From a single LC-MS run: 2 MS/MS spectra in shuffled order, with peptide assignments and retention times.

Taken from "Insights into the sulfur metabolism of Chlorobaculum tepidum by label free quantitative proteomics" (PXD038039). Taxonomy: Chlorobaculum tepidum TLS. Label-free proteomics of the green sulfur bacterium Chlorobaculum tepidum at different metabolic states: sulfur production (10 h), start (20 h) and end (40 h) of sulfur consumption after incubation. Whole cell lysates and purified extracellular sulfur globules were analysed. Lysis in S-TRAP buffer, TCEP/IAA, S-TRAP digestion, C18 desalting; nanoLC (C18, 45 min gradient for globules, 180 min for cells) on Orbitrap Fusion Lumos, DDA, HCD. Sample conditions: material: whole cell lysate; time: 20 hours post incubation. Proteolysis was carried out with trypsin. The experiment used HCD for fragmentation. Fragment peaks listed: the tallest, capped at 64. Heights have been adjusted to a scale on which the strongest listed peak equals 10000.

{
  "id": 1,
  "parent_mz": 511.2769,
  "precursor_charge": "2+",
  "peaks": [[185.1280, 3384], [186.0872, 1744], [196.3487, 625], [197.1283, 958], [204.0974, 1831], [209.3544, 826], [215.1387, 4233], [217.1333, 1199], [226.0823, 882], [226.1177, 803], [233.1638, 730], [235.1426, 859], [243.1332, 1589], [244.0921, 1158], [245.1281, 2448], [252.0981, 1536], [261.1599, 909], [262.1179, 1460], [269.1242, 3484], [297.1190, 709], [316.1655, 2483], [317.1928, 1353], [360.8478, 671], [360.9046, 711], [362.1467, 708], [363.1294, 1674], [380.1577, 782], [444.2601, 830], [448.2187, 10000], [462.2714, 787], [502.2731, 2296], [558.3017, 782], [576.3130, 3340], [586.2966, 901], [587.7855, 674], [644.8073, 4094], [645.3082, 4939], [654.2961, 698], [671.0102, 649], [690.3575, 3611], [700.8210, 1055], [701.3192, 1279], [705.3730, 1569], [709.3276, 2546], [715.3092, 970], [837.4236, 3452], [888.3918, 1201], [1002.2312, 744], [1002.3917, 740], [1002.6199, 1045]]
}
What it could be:
* ALFNKPFAN - 99%
Annotation: 204.10 (y2), 448.22 (y4), 576.31 (y5), 690.36 (y6), 837.42 (y7), 185.13 (b2), 186.09 (y2-H2O), 502.27 (precursor-H2O++), 316.17 (int. PFA), 444.26 (int. KPFA)
Elution time: 101.7 minutes

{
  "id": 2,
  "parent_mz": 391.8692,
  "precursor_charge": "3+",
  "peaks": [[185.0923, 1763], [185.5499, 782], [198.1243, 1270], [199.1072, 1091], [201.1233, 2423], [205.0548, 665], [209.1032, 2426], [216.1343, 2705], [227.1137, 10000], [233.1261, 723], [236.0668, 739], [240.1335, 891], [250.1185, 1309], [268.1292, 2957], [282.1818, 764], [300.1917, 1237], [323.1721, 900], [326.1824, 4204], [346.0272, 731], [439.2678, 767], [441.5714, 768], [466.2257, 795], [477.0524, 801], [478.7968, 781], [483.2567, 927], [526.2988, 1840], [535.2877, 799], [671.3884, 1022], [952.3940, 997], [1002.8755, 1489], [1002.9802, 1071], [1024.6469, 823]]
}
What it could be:
* SKPSTM(+15.99)SLVAH - 99%
Annotation: 227.11 (y2), 326.18 (y3), 439.27 (y4), 526.30 (y5), 216.13 (b2), 209.10 (y2-H2O), 198.12 (b2-H2O), 199.11 (b2-NH3), 483.26 (b5-H2O), 185.09 (int. PS), 201.12 (int. SL), 282.18 (int. SLV-H2O), 300.19 (int. SLV)
Elution time: 47.0 minutes